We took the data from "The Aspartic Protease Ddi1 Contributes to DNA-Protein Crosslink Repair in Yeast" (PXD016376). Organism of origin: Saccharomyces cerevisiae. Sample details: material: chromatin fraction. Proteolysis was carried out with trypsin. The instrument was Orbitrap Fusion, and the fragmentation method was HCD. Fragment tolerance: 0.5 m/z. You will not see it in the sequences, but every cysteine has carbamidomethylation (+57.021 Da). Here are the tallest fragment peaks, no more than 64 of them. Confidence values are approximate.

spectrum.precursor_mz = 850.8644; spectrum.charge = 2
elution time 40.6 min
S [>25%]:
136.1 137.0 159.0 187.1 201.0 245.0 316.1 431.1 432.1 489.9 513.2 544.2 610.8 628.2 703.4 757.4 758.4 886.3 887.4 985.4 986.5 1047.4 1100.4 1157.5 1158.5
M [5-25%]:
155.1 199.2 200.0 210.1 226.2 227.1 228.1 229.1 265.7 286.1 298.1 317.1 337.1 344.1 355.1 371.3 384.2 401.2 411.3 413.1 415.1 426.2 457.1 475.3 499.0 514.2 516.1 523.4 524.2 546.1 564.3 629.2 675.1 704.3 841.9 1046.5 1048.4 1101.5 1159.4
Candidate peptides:
  DAEDLGDVEEDSAEAK(+8.01) - 0.99
Mods: a heavy SILAC label on K16
Chemical formula: C61[13C]6H105N15[15N]2O34
Share of listed intensity explained: 55%
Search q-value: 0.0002
Protein: Histone deacetylase RPD3 (RPD3, P32561)
Organism: Saccharomyces cerevisiae
Ions assigned:
155.1,y1
159.0,a2
187.1,b2
226.2,y2
298.1,b3-18
316.1,b3
337.1,y3-18
355.1,y3
413.1,b4-18
426.2,y4
431.1,b4
432.1,b4 isotope
513.2,y5
514.2,y5 isotope
516.1,a5
544.2,b5
628.2,y6
757.4,y7
841.9,precursor-18^2+
886.3,y8
887.4,y8 isotope
985.4,y9
1100.4,y10
1101.5,y10 isotope
1157.5,y11
1158.5,y11 isotope